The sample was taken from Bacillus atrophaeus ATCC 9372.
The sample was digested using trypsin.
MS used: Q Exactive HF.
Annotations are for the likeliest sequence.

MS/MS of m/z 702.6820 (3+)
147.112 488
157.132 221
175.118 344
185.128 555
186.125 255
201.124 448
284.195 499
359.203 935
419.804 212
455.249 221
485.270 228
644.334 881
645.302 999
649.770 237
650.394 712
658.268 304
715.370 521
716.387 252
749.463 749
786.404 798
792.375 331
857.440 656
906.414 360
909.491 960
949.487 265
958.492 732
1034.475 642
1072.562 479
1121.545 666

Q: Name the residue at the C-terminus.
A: That is arginine (R).

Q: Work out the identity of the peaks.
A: 175.118 (y1 +R), 650.394 (y5), 749.463 (y6 +V), 909.491 (y7 +C[+57.0215]), 455.249 (y7^2), 1072.562 (y8 +Y), 201.124 (b3^2 +RMI), 645.302 (b5 +ED), 792.375 (b6 +F), 906.414 (b7 +N), 1034.475 (b8 +Q)

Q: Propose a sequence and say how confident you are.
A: RMIEDFNQYC[+57.0215]VALYKR
How sure: 0.99
Other candidates: nothing close
Another precursor seems to contribute: LAVYTAAAGIDPSR (2+), giving 185.128 (b2), 284.195 (b3), 359.203 (y3), 644.334 (y6), 715.370 (y7), 958.492 (y10)